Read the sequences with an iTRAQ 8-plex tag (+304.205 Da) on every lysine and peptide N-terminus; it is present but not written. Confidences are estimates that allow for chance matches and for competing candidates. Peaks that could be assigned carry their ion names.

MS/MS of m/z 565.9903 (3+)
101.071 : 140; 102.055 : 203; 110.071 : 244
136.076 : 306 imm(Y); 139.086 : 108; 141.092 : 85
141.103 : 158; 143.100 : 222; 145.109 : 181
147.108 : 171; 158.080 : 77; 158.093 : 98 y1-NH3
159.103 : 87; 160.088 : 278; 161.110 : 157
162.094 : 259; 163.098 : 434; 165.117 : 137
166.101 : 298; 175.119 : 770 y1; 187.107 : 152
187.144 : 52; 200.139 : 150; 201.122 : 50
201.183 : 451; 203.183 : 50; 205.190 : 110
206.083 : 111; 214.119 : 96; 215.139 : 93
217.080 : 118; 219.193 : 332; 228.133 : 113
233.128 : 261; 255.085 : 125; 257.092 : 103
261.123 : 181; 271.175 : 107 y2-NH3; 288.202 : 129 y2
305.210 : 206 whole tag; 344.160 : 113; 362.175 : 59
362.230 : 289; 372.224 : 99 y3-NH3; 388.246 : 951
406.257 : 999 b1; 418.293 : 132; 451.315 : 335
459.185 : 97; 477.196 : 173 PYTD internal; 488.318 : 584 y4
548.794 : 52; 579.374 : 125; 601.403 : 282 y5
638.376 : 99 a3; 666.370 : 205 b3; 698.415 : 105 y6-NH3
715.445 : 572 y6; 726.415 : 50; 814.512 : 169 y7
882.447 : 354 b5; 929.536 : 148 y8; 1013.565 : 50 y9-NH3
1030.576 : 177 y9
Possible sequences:
* TPYTDVNLVTIR (99%)
Elemental formula: C69[13C]7H126N19[15N]O23 | Calculated mass: 1694.9510 Da | Mass error: -1.1 ppm | Cleavages seen: 9 of 11 | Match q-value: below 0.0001 | Order taken from the database: P2-Y3, V9-T10

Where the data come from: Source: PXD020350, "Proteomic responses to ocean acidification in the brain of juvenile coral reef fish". Sample origin: Acanthochromis polyacanthus. Digestion: trypsin. These spectra were measured on Q Exactive HF.